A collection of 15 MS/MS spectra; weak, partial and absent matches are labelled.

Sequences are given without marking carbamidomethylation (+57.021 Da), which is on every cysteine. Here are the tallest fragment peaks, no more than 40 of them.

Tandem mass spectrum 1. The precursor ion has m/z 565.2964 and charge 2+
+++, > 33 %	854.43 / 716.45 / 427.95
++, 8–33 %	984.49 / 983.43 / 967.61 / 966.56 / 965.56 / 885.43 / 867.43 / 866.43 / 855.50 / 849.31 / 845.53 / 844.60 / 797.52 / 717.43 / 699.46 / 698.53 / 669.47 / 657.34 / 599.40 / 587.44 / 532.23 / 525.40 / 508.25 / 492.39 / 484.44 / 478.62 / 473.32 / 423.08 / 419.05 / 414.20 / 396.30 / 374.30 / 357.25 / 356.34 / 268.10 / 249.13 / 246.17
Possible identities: unassigned

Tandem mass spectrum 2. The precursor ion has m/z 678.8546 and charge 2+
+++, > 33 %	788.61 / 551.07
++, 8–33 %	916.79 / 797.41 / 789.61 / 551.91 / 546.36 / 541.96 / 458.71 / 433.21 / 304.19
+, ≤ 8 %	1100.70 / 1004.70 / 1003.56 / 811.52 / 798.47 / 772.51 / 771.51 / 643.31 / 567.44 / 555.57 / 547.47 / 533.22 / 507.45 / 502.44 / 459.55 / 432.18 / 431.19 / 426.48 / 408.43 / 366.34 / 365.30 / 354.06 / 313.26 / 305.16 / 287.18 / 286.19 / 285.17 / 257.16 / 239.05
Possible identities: {"[Formyl]-IDPSKLELEER": 0.85}
Matched intensity: 73% | Protein's organism: Bacillus subtilis
Assignments:
y9²⁺: 551.07
y6: 788.61
y2: 304.19
y4: 546.36
y6 13C: 789.61
y9-H2O²⁺: 541.96
y3: 433.21
y7²⁺: 458.71
y8: 1003.56
y8²⁺: 502.44
y2-NH3: 287.18
y9: 1100.70
y2-H2O: 286.19
y6-NH3: 771.51
y4 13C: 547.47
b2: 257.16
b7: 811.52
y8 13C: 1004.70

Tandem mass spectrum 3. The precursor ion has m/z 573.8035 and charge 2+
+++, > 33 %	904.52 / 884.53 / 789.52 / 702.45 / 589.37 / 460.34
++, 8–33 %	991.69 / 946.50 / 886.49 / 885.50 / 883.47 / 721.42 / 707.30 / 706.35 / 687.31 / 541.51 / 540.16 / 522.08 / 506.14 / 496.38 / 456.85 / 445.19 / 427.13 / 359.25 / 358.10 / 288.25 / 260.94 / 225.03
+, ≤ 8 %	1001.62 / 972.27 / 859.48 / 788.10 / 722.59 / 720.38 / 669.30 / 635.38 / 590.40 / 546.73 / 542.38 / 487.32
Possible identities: {"[Acetyl]-LSDSLETALR": 0.90}
Matched intensity: 63% | Protein's organism: Bacillus subtilis
Assignments:
y8: 904.52
y5: 589.37
y4: 460.34
y7: 789.52
y6: 702.45
y8-H2O: 886.49
b4-H2O: 427.13
b2-H2O: 225.03
y3: 359.25
b4: 445.19
y2: 288.25
b3: 358.10
b6: 687.31
y9: 991.69
y9²⁺: 496.38
y5 13C: 590.40
b8: 859.48
b6-H2O: 669.30
y9-H2O²⁺: 487.32

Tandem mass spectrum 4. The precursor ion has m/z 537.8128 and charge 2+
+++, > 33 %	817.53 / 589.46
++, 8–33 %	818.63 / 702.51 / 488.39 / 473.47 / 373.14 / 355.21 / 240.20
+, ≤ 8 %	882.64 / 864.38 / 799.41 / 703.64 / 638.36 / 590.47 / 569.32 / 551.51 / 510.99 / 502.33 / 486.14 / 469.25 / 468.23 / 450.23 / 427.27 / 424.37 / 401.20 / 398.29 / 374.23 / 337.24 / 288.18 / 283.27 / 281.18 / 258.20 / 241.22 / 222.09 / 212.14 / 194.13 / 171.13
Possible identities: {"[Acetyl]-SKDITSILR": 0.85}
Matched intensity: 87% | Protein's organism: Bacillus subtilis
Assignments:
y7: 817.53
y5: 589.46
y7 13C: 818.63
y6: 702.51
b2-H2O: 240.20
y4: 488.39
b3-H2O: 355.21
b3: 373.14
y8²⁺: 473.47
b4-H2O: 468.23
b4: 486.14
y5 13C: 590.47
b2: 258.20
y6 13C: 703.64
y3: 401.20
y2: 288.18
y7-H2O: 799.41
b3 13C: 374.23

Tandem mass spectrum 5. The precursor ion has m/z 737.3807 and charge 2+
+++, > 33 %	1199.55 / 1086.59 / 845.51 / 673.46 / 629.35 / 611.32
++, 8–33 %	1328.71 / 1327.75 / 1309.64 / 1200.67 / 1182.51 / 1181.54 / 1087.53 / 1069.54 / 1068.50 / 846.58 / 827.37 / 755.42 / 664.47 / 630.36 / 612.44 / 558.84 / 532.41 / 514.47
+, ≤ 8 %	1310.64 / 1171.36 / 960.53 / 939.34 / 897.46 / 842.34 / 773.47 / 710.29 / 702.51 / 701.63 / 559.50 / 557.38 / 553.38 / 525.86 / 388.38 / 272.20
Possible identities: {"ELDRN[Deamidated]GSPSEIKK": 0.99}
Matched intensity: 78% | Protein's organism: Bacillus subtilis
Assignments:
b5: 629.35
y8: 845.51
b10: 1086.59
b11: 1199.55
b5-H2O: 611.32
b11-H2O: 1181.54
b11 13C: 1200.67
b10-H2O: 1068.50
b12: 1327.75
b11-H2O 13C: 1182.51
b5 13C: 630.36
y8 13C: 846.58
b10 13C: 1087.53
b7-H2O: 755.42
y10²⁺: 558.84
b4: 514.47
b5-H2O 13C: 612.44
b12-H2O: 1309.64
b12 13C: 1328.71
y9: 960.53
b7: 773.47
y6: 701.63
y3: 388.38
b9-H2O: 939.34

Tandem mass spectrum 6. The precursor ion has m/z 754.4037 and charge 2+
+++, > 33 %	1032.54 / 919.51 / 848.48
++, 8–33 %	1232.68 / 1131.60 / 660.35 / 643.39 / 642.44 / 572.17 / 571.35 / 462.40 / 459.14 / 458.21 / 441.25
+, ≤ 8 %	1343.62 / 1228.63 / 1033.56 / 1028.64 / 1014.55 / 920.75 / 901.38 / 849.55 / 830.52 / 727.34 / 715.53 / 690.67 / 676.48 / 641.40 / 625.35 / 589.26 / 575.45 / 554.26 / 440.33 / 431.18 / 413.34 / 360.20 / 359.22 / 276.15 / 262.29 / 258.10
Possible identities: {"QFTVLAN[Deamidated]GTLSLDK": 0.98}
Matched intensity: 88% | Protein's organism: Bacillus subtilis
Assignments:
y9: 919.51
y8: 848.48
y10: 1032.54
b6-H2O: 642.44
y12: 1232.68
b5-NH3: 572.17
b4-NH3: 459.14
b5-H2O: 571.35
b4-H2O: 458.21
y11: 1131.60
y4: 462.40
b6: 660.35
b5: 589.26
y9-H2O: 901.38
b13-H2O: 1343.62
y8 13C: 849.55
y10 13C: 1033.56
y8-H2O: 830.52
b3-H2O: 359.22
b10-H2O: 1028.64
y10-H2O: 1014.55
y6: 676.48
y5: 575.45
b2-H2O: 258.10
b2: 276.15
b12-H2O: 1228.63
y7-H2O: 715.53
y2: 262.29

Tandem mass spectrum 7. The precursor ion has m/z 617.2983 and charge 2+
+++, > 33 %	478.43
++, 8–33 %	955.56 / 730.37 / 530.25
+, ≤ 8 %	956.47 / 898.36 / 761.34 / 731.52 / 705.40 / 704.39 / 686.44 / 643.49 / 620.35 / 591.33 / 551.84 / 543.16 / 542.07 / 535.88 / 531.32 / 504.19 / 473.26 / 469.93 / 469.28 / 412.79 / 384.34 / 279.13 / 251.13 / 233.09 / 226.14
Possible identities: {"YDPQSLGHFGL": 0.99}
Matched intensity: 91% | Protein's organism: Bacillus subtilis
Assignments:
y9²⁺: 478.43
y9: 955.56
y5: 530.25
y7: 730.37
b6: 704.39
y9-H2O²⁺: 469.28
b6-H2O: 686.44
y6: 643.49
b10²⁺: 551.84
b2: 279.13
y9 13C: 956.47
y7 13C: 731.52
y4: 473.26
b4: 504.19
b8: 898.36
b6 13C: 705.40
y5 13C: 531.32
b7: 761.34
a2: 251.13

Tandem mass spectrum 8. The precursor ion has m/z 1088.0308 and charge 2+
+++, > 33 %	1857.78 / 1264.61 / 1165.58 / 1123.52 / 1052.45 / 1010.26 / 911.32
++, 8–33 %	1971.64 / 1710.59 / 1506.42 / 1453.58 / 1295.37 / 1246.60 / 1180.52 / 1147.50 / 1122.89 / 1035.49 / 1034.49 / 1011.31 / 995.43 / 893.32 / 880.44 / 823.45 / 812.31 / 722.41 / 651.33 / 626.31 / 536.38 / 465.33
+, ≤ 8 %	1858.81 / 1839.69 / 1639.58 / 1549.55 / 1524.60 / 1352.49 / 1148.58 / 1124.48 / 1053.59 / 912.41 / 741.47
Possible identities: {"[Delta:H(2)C(2)]-TADAAGLDAVVLGDGTADAFNGK": 0.90}
Matched intensity: 94% | Protein's organism: Bacillus subtilis
Assignments:
y11: 1052.45
b11: 1010.26
b10: 911.32
y12: 1165.58
y13: 1264.61
b20: 1857.78
b12: 1123.52
b9: 812.31
y6: 651.33
y11-H2O: 1034.49
b13: 1180.52
y9: 880.44
b19: 1710.59
y10: 995.43
b16: 1453.58
b14: 1295.37
y7: 722.41
y11-H2O 13C: 1035.49
y12-H2O: 1147.50
y8: 823.45
b21: 1971.64
y5: 536.38
y4: 465.33
b7: 626.31
b11 13C: 1011.31
y13-H2O: 1246.60
b10-H2O: 893.32
b15: 1352.49
y11 13C: 1053.59
b20 13C: 1858.81
b20-H2O: 1839.69
b12 13C: 1124.48
b17: 1524.60
b10 13C: 912.41
b8: 741.47
y16: 1549.55
b18: 1639.58

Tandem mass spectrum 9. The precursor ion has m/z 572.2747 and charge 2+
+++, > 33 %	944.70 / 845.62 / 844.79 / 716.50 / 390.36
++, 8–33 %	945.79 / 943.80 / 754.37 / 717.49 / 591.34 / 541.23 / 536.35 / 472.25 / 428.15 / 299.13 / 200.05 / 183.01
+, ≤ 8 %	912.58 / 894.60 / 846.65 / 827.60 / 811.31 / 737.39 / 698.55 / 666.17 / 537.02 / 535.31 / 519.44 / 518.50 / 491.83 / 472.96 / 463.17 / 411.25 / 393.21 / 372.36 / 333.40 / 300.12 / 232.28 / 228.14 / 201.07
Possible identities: {"AQVQ[Deamidated]YYGTGR": 0.75, "AQ[Deamidated]VQYYGTGR": 0.25}
These differ only in where the modification sits.
Protein's organism: Bacillus subtilis
Assignments (best match):
y8: 944.70
y6: 716.50
y7: 845.62
y4: 390.36
b6: 754.37
b2: 200.05
b5: 591.34
b4: 428.15
b3: 299.13
y6 13C: 717.49
y5-NH3: 536.35
y8 13C: 945.79
b2-NH3: 183.01
y5-H2O: 535.31
y3: 333.40
y7 13C: 846.65
b6-NH3: 737.39
b8-H2O: 894.60
y9²⁺: 537.02
b8: 912.58
y6-H2O: 698.55
y2: 232.28
y7-H2O: 827.60
y4-H2O: 372.36
b7: 811.31
b4-NH3: 411.25
y8²⁺: 472.96

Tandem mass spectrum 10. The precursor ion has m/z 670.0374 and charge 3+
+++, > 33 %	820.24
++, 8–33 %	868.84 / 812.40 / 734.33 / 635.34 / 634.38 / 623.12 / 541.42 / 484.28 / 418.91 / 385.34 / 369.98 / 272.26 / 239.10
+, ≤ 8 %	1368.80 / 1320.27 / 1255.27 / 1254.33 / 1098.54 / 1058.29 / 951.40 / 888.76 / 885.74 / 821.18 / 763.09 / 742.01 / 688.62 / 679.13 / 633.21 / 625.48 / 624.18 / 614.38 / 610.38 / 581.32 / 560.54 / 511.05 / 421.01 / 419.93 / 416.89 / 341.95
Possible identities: {"[Formyl]-LPMPIVENVVEAFGVLPR": 0.75}
Assignments:
y15²⁺: 820.24
y5: 541.42
b15²⁺: 812.40
y3: 385.34
b16²⁺: 868.84
y2: 272.26
b3: 369.98
b13²⁺: 734.33
y4: 484.28
b2: 239.10
y16²⁺: 885.74
y6: 688.62
b11²⁺: 625.48
y8: 888.76

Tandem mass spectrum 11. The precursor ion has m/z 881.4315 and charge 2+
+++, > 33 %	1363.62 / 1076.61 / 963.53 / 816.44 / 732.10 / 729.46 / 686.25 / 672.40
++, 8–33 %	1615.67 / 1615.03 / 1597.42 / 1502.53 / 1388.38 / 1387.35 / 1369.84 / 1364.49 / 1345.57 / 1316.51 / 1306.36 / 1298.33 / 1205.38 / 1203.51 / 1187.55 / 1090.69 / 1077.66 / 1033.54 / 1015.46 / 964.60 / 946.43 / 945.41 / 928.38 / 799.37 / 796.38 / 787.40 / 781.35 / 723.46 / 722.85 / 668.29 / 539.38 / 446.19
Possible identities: {"GIQ[Deamidated]VGTEIM[Oxidation]SGPEADIK": 0.95}
Matched intensity: 87% | Protein's organism: Bacillus subtilis
Assignments:
y8: 816.44
y9: 963.53
y7: 729.46
y10: 1076.61
y13: 1363.62
y6: 672.40
y14²⁺: 732.10
b7: 686.25
b15: 1502.53
b10-H2O: 1015.46
y11: 1205.38
b9: 946.43
b10: 1033.54
y14-H2O²⁺: 722.85
b9-H2O: 928.38
y12: 1306.36
b16: 1615.67
y13 13C: 1364.49
b7-H2O: 668.29
b13: 1316.51
y10 13C: 1077.66
y4: 446.19
b11: 1090.69
y13-H2O: 1345.57
b12: 1187.55
b8: 799.37
y9-H2O: 945.41
y15²⁺: 796.38
b8-H2O: 781.35
y15-H2O²⁺: 787.40
y9 13C: 964.60

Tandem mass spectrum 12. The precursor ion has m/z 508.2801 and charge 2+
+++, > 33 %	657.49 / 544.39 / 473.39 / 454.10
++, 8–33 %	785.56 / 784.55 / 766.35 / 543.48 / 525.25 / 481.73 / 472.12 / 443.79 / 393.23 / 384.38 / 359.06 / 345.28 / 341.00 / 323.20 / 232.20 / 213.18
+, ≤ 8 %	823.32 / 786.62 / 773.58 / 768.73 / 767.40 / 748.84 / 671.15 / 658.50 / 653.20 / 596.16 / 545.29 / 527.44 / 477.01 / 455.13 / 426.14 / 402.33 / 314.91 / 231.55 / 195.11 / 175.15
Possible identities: {"[Acetyl]-STQIAQLGR": 0.90}
Matched intensity: 64% | Protein's organism: Bacillus subtilis
Assignments:
y5: 544.39
y6: 657.49
y4: 473.39
y3: 345.28
b5-H2O: 525.25
y7: 785.56
y2: 232.20
y8²⁺: 443.79
y7²⁺: 393.23
b5: 543.48
b7: 784.55
b2-H2O: 213.18
y5 13C: 545.29
y5-NH3: 527.44
y6 13C: 658.50
y7 13C: 786.62
y1: 175.15

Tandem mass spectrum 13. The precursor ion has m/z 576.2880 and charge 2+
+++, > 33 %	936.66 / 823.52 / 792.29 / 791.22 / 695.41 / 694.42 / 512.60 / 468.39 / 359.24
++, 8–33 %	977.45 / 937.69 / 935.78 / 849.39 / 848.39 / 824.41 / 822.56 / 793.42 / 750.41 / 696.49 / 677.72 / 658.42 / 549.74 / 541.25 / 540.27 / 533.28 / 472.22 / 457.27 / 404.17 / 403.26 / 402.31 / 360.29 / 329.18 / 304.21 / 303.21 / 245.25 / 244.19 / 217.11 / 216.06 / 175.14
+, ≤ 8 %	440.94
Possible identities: {"SQLQEYVQ[Deamidated]R": 0.50, "SQLQ[Deamidated]EYVQR": 0.35}
These differ only in where the modification sits.
Protein's organism: Bacillus subtilis
Assignments (best match):
y7: 936.66
y6: 823.52
y5: 695.41
b2: 216.06
y3: 403.26
y7 13C: 937.69
b3: 329.18
y6 13C: 824.41
y2: 304.21
b8: 977.45
y5 13C: 696.49
b4: 457.27
b7: 848.39
y1: 175.14

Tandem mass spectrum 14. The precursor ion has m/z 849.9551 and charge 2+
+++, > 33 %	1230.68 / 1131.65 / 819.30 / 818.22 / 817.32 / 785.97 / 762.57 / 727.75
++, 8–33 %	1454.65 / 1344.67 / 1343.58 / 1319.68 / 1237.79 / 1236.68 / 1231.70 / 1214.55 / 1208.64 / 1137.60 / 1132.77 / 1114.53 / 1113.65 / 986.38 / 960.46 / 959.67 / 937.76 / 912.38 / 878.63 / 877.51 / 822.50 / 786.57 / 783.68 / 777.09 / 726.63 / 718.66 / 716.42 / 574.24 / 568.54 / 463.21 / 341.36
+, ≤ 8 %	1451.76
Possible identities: {"KVQLVGDDLFVTNTK with a sodium ion in place of a proton (+21.982 Da); the site is not settled": 0.90}
Protein's organism: Bacillus subtilis
Assignments:
y10: 1131.65
y11: 1230.68
b7: 762.57
y14²⁺: 785.97
b14²⁺ or y14-H2O²⁺: 777.09
b8: 877.51
b11: 1236.68
y10 13C: 1132.77
y10-H2O: 1113.65
y11 13C: 1231.70
y7: 822.50
b5: 568.54
y8: 937.76
b13²⁺: 726.63
b11 13C: 1237.79
b10: 1137.60
b8 13C: 878.63
b12-H2O: 1319.68
y4: 463.21
b13: 1451.76

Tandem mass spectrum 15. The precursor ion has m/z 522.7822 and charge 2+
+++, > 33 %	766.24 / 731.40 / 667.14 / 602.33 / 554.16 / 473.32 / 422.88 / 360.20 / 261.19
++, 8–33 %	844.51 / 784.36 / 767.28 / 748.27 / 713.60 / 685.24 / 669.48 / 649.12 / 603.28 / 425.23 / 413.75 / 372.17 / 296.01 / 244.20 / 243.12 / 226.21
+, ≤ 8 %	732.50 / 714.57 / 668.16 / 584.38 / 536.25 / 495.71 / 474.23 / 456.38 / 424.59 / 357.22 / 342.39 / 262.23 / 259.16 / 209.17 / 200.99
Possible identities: {"EALQ[Deamidated]ELVNK": 0.99}
Matched intensity: 64% | Protein's organism: Bacillus subtilis
Assignments:
y5: 602.33
y2: 261.19
y6: 731.40
y4: 473.32
y3: 360.20
y7²⁺: 422.88
b5-H2O: 554.16
y2-H2O: 243.12
b4-H2O: 425.23
y7: 844.51
b3-H2O: 296.01
b7: 784.36
y5 13C: 603.28
y7-H2O²⁺: 413.75
b6: 685.24
y5-H2O: 584.38
y4 13C: 474.23
b2: 200.99
y4-NH3: 456.38
y6 13C: 732.50
y6-H2O²⁺: 357.22

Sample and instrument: Sample organism: Bacillus subtilis subsp. subtilis str. 168. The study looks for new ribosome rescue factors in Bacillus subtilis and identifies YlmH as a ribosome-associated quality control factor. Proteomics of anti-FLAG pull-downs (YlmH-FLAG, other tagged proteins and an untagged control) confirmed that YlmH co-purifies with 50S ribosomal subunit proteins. For digestion, trypsin was used. Which instrument? Q Exactive Plus. Fragments were measured at unit resolution, so match them within 0.5 m/z.